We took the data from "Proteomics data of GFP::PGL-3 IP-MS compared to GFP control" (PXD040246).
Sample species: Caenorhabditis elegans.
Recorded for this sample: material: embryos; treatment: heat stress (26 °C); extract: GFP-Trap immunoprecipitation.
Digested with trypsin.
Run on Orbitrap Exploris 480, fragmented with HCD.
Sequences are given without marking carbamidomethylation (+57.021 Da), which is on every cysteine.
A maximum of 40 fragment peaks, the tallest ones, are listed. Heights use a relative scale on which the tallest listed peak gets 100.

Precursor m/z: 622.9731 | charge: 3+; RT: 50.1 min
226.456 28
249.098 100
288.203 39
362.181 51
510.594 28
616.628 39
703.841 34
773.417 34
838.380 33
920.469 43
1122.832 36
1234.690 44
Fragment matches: 288.20: y2, 773.42: y6, 920.47: y7, 703.84: y11^2+, 249.10: b2, 362.18: b3, 838.38: b14-NH3^2+
Proposed sequence: [-17.0265]-QHLVSFDHFVQEEIR, highly likely
Modified residues: cyclisation to pyroglutamate on the N-terminus
Calculated monoisotopic mass: 1865.9060 Da
Error: -4.6 ppm
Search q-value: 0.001
Measured neutral mass: 1865.897 Da